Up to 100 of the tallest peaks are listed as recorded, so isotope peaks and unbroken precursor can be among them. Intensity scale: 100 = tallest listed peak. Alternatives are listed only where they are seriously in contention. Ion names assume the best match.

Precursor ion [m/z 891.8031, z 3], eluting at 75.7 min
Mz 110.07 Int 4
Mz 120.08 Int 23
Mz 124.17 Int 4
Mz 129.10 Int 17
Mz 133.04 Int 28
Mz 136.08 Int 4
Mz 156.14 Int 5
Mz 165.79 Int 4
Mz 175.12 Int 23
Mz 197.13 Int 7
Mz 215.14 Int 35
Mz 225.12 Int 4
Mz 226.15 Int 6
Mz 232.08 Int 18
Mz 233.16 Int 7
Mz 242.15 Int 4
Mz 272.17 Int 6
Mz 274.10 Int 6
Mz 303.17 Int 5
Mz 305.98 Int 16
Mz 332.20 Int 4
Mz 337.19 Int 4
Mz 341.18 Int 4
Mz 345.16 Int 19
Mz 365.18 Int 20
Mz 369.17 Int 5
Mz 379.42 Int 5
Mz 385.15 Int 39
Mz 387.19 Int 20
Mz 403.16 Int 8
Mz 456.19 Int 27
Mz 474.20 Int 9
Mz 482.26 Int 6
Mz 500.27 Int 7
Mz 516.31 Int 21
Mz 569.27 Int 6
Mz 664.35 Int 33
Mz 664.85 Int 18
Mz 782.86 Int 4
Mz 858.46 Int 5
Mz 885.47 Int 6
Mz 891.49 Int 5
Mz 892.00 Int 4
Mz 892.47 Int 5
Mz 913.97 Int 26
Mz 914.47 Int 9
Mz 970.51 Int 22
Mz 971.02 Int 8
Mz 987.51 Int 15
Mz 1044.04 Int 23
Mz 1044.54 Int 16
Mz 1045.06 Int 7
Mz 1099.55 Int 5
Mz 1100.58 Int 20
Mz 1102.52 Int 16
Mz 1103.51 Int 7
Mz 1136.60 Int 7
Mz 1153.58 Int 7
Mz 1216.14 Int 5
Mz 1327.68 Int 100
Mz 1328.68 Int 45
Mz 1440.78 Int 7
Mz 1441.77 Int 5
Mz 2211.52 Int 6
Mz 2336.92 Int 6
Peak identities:
ion	m/z
y1 +R	175.12
y4 +LID	516.31
y7 +LND	858.46
y8 +E	987.51
y9 +D	1102.52
y11 +PK	1327.68
y11^2	664.35
y12 +L	1440.78
y15^2 +SEL	885.47
y16^2 +G	913.97
y17^2 +I	970.51
y18^2 +F	1044.04
y19^2 +L	1100.58
y21^2 +C(+57.02)A	1216.14
b3 +ELC(+57.02)	403.16
b4 +A	474.20
b2-H2O	225.12
b3-H2O	385.15
b4-H2O	456.19
b5-H2O	569.27
a2	215.14
PK internal	226.15
C(+57.02)A internal	232.08
GSE internal	274.10
PKD internal	341.18
LC(+57.02)A internal	345.16
IGSE internal	387.19
imm. F	120.08
imm. C(cam)	133.04
y11^2 M+1	664.85
y16^2 M+1	914.47
y18^2 M+1	1044.54
y11 M+1	1328.68
y12 M+1	1441.77
Putative peptide: ELC(+57.02)ALFIGSELLPKDELNDLIDR (almost certain)
Modifications: carbamidomethylation on C3 | Cleavages seen: 14 of 22 | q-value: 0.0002 | Protein match: Threonine synthase-like 2 (THNSL2, Q86YJ6) | Stretches of unproven order: E1-L2, S9-L11, P13-K14, L17-D19, L20-D22

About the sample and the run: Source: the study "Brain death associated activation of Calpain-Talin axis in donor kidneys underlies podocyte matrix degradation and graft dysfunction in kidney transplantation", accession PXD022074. The sample analysed here came from Homo sapiens. Sample details: run type: fraction series; material: kidney cortex biopsy, pooled; fraction: gel slice 13. The proteins had been digested by trypsin. Note that the instrument was Q Exactive HF.